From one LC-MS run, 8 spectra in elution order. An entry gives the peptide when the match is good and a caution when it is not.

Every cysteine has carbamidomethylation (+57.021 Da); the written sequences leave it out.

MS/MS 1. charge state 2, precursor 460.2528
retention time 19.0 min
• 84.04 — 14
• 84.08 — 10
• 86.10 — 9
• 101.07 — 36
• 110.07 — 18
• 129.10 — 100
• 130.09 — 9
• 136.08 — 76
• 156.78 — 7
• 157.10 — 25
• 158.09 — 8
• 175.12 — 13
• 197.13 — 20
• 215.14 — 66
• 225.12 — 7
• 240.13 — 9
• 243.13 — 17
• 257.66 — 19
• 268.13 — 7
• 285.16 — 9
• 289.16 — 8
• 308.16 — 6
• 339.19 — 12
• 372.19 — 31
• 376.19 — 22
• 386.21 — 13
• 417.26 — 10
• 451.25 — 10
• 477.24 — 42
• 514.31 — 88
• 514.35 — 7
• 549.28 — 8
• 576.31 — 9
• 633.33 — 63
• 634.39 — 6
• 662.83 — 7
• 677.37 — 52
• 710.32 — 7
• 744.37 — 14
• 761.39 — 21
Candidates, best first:
  EIYPNRK (0.75)
Neutral mass: 918.491 Da
Matched peaks: 417.26 (y3) | 514.31 (y4) | 257.66 (y4^2) | 677.37 (y5) | 339.19 (y5^2) | 243.13 (b2) | 129.10 (y1-H2O) | 130.09 (y1-NH3) | 225.12 (b2-H2O) | 215.14 (a2) | 451.25 (parent-H2O^2) | 84.04 (imm. E-H2O) | 84.08 (imm. K-NH3) | 86.10 (imm. L/I) | 136.08 (imm. Y)
Apparently also in the isolation window: GVQGVTSNR (2+, m/z 459.24): 157.10 (b2) | 175.12 (y1) | 285.16 (b3) | 289.16 (y2) | 376.19 (y3) | 477.24 (y4) | 576.31 (y5) | 633.33 (y6) | 761.39 (y7)

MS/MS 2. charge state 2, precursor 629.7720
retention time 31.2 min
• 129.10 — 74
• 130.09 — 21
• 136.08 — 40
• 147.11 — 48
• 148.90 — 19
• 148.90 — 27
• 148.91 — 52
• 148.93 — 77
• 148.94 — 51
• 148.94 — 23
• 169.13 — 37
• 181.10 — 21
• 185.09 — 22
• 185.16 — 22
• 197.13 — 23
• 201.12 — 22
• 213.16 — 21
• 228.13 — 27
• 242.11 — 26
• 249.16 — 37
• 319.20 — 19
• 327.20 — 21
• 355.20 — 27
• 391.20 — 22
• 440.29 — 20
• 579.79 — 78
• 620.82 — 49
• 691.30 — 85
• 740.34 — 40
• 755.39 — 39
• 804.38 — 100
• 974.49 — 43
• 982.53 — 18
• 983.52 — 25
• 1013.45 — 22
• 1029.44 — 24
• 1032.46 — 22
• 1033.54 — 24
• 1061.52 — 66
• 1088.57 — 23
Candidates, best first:
  MNCLFCQTGK (0.90)
Formula: C51H83N15O16S3
Calculated monoisotopic mass: 1257.5304 Da
Error: -0.8 ppm
Explained intensity: 14%
Backbone bonds with an ion: 3 of 9
Taxon: Prevotella intermedia
Neutral mass: 1257.529 Da
Matched peaks: 147.11 (y1) | 740.34 (y6) | 1013.45 (y8) | 129.10 (y1-H2O) | 130.09 (y1-NH3)

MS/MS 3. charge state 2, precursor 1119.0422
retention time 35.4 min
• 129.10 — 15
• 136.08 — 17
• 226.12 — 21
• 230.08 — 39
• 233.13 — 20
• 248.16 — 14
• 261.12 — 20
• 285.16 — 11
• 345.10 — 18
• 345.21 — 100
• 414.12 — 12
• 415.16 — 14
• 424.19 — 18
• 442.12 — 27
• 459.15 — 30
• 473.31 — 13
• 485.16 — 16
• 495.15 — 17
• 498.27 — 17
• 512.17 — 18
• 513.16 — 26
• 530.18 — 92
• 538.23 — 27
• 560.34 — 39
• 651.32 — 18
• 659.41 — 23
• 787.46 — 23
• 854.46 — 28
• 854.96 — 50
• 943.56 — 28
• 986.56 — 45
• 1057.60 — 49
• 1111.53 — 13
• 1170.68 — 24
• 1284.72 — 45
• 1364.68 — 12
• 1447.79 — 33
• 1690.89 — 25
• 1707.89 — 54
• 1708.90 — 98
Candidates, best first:
  DNDNAPYYNLNGVQVSKPTK (0.99)
Formula: C97H149N27O34
Calculated monoisotopic mass: 2236.0760 Da
Error: -2.8 ppm
Explained intensity: 87%
Backbone bonds with an ion: 15 of 19
Neutral mass: 2236.070 Da
Matched peaks: 248.16 (y2) | 345.21 (y3) | 473.31 (y4) | 560.34 (y5) | 659.41 (y6) | 787.46 (y7) | 943.56 (y9) | 1057.60 (y10) | 1170.68 (y11) | 1284.72 (y12) | 1447.79 (y13) | 1707.89 (y15) | 854.46 (y15^2) | 230.08 (b2) | 345.10 (b3) | 459.15 (b4) | 530.18 (b5) | 129.10 (y1-H2O) | 1690.89 (y15-NH3) | 442.12 (b4-NH3) | 512.17 (b5-H2O) | 513.16 (b5-NH3) | 233.13 (internal PY-CO) | 261.12 (internal PY) | 285.16 (internal LNG) | 415.16 (internal NDNA) | 424.19 (internal PYY) | 538.23 (internal PYYN) | 651.32 (internal PYYNL) | 136.08 (imm. Y) | 854.96 (y15^2 iso1) | 1708.90 (y15 iso1)

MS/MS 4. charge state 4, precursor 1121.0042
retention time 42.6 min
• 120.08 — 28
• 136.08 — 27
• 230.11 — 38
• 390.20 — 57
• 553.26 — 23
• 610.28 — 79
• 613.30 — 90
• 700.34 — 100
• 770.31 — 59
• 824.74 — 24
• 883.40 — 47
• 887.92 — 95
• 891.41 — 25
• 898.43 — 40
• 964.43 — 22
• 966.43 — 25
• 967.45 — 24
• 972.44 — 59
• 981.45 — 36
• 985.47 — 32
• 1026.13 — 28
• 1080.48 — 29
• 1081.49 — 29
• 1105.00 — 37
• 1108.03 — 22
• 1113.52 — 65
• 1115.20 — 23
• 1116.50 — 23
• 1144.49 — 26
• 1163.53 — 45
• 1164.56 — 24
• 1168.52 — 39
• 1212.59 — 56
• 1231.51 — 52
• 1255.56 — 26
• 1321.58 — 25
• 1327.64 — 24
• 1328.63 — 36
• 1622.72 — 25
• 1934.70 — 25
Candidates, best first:
  RVGANDSPNSQVDNDNKYWIAQGQAM(ox)FNLSNM(ox)LCGYNEK (0.60)
Neutral mass: 4479.988 Da
Matched peaks: 390.20 (y3) | 553.26 (y4) | 610.28 (y5) | 770.31 (y6) | 883.40 (y7) | 1144.49 (y9) | 1231.51 (y10) | 613.30 (b6) | 700.34 (b7) | 966.43 (y8-CH4SO) | 1080.48 (y9-CH4SO) | 120.08 (b2-NH3^2) | 981.45 (b10-NH3) | 1105.00 (parent-CH4SO^4) | 1116.50 (parent-H2O^4) | 136.08 (imm. Y) | 1081.49 (y9-CH4SO iso1)

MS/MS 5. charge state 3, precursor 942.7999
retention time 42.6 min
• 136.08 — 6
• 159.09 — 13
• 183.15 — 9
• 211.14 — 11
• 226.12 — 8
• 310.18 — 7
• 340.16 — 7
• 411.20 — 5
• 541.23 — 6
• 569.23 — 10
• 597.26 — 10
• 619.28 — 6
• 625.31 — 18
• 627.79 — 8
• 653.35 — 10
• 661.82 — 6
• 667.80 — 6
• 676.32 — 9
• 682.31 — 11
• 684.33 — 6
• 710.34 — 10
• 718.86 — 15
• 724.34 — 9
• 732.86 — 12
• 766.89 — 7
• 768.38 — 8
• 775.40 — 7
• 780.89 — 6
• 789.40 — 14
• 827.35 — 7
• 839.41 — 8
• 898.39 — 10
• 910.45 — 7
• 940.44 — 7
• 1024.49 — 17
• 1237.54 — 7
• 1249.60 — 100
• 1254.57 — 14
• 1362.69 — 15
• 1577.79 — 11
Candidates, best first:
  GMWGHLTDKNNPLLPQNAADTELYK (0.99)
Formula: C125H192N34O39S
Calculated monoisotopic mass: 2825.3807 Da
Error: -1.0 ppm
Explained intensity: 86%
Backbone bonds with an ion: 13 of 24
Neutral mass: 2825.378 Da
Matched peaks: 310.18 (y2) | 653.35 (y5) | 768.38 (y6) | 839.41 (y7) | 910.45 (y8) | 1024.49 (y9) | 1249.60 (y11) | 625.31 (y11^2) | 1362.69 (y12) | 569.23 (b5) | 682.31 (b6) | 898.39 (b8) | 1254.57 (b11) | 627.79 (b11^2) | 676.32 (b12^2) | 732.86 (b13^2) | 1577.79 (b14) | 789.40 (b14^2) | 1237.54 (b11-NH3) | 619.28 (b11-NH3^2) | 667.80 (b12-NH3^2) | 724.34 (b13-NH3^2) | 780.89 (b14-NH3^2) | 541.23 (a5) | 183.15 (internal PL-CO) | 211.14 (internal PL) | 226.12 (internal PQ) | 340.16 (internal PQN) | 411.20 (internal PQNA) | 597.26 (internal PQNAAD) | 136.08 (imm. Y) | 159.09 (imm. W)

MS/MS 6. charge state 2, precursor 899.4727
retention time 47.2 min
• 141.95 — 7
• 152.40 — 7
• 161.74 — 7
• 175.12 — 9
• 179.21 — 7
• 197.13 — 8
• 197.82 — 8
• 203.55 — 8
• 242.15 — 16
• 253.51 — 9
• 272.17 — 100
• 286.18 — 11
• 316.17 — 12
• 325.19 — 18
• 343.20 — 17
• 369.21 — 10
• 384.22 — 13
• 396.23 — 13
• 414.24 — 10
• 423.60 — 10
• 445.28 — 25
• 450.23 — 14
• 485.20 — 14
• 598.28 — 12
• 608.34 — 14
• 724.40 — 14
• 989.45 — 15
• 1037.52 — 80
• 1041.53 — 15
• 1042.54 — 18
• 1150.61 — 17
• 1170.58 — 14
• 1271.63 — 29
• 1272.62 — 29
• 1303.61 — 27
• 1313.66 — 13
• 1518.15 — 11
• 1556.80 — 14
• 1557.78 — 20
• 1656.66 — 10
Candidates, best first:
  IQTALTEAAQYYANLK (0.99)
Formula: C81H128N20O26
Calculated monoisotopic mass: 1796.9309 Da
Error: -0.0 ppm
Explained intensity: 30%
Backbone bonds with an ion: 8 of 15
Taxon: Prevotella intermedia
Neutral mass: 1796.931 Da
Matched peaks: 445.28 (y4) | 608.34 (y5) | 1041.53 (y9) | 1170.58 (y10) | 1271.63 (y11) | 1556.80 (y14) | 242.15 (b2) | 343.20 (b3) | 414.24 (b4) | 325.19 (b3-H2O) | 396.23 (b4-H2O) | 286.18 (internal TAL) | 1042.54 (y9 iso1)

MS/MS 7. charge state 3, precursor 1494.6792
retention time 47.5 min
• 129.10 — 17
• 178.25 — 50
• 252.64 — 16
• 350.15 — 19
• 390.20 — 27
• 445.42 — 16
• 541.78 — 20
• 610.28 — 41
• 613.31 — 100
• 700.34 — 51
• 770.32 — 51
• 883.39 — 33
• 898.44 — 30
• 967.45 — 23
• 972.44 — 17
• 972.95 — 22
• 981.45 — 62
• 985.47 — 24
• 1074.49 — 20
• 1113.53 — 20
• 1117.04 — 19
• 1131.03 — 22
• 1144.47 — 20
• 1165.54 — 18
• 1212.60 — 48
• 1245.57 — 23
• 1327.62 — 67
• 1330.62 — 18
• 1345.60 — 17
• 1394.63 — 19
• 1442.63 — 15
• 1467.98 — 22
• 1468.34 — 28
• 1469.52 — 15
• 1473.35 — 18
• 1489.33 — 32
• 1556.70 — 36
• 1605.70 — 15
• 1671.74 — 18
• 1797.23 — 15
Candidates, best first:
  RVGANDSPTSQVDNDNKYWITQGQAMFNLSNM(ox)LCGYNEK (0.85)
  RVGANDSPTSQVDNDNKYWITQGQAM(ox)FNLSNMLCGYNEK (0.05)
The peaks do not settle the modification site.
Formula: C189H289N55O66S3
Calculated monoisotopic mass: 4481.0111 Da
Error: +1.0 ppm
Explained intensity: 70%
Backbone bonds with an ion: 18 of 38
Taxon: Prevotella intermedia
Neutral mass: 4481.016 Da
Matched peaks for the leading candidate: 390.20 (y3) | 610.28 (y5) | 770.32 (y6) | 883.39 (y7) | 1144.47 (y9) | 1605.70 (y13) | 613.31 (b6) | 700.34 (b7) | 898.44 (b9) | 985.47 (b10) | 1113.53 (b11) | 1212.60 (b12) | 1327.62 (b13) | 1556.70 (b15) | 981.45 (b18^2) | 1074.49 (b19^2) | 1131.03 (b20^2) | 1245.57 (b22^2) | 129.10 (y1-H2O) | 1394.63 (y12-CH4SO) | 972.44 (b18-H2O^2) | 972.95 (b18-NH3^2) | 1473.35 (parent-CH4SO^3) | 350.15 (internal YW)

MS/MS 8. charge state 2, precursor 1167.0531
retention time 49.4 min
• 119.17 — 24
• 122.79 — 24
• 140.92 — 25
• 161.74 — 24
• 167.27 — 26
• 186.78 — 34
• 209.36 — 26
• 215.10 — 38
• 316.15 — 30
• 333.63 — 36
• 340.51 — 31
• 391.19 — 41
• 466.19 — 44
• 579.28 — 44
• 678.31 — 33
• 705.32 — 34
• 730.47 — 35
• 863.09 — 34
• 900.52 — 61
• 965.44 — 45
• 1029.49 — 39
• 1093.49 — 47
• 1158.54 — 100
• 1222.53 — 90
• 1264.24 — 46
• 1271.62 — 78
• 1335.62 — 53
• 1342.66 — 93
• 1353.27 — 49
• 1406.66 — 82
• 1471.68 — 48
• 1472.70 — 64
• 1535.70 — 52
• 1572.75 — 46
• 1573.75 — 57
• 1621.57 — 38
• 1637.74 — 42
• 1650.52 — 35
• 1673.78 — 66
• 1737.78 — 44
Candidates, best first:
  DVGNPLTTEAIEQM(ox)LAENSER (0.99)
Formula: C95H157N27O39S
Calculated monoisotopic mass: 2332.0853 Da
Error: +2.7 ppm
Explained intensity: 55%
Backbone bonds with an ion: 10 of 20
Neutral mass: 2332.092 Da
Matched peaks: 391.19 (y3) | 705.32 (y6) | 965.44 (y8) | 1093.49 (y9) | 1222.53 (y10) | 1335.62 (y11) | 1406.66 (y12) | 1535.70 (y13) | 1737.78 (y15) | 215.10 (b2) | 1029.49 (y9-CH4SO) | 1271.62 (y11-CH4SO) | 1342.66 (y12-CH4SO) | 1572.75 (y14-CH4SO) | 466.19 (b5-NH3) | 579.28 (b6-NH3) | 1158.54 (parent-NH3^2) | 1573.75 (y14-CH4SO iso1)

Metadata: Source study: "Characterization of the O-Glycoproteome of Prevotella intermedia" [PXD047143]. This one is from Prevotella intermedia ATCC 25611 = DSM 20706. Experimental condition: strain: ATCC 25611. Proteins were proteolysed with trypsin. The spectra were recorded on Orbitrap Fusion Lumos.